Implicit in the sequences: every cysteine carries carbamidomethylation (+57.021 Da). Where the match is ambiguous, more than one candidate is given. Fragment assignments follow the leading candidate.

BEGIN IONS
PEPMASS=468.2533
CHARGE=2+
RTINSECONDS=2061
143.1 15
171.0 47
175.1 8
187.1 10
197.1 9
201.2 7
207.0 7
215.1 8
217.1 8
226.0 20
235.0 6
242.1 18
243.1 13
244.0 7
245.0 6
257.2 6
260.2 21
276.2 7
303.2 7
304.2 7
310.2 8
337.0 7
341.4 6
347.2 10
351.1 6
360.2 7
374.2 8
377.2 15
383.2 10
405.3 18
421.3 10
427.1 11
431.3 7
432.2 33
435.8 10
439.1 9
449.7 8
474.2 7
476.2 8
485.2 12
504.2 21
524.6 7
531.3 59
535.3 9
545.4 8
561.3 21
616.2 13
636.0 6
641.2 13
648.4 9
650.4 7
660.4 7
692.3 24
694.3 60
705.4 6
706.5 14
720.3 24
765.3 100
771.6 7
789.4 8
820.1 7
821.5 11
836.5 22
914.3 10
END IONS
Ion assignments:
175.1: y1
303.2: y2
432.2: y3
531.3: y4
694.3: y5
765.3: y6
383.2: y6^2
836.5: y7
171.0: b2
242.1: b3
405.3: b4
504.2: b5
143.1: a2
377.2: a4
Putative peptide: VAAYVEQR
P(correct): 99%
Modifications: none
Molecular formula: C41H66N12O13
Theoretical neutral mass: 934.4872 Da
Matched intensity: 47%
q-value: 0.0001
Order taken from the database: none

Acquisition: The sample analysed here came from Leishmania donovani. Conditions of this sample: strain: HU3; material: promastigote cells; time: mid-logarithmic growth phase; medium: RPMI with 10% fetal bovine serum and hemin. Digest: trypsin. What were the spectra measured on? LTQ Orbitrap Velos. Low-resolution MS/MS; allow 0.5 m/z on fragment masses.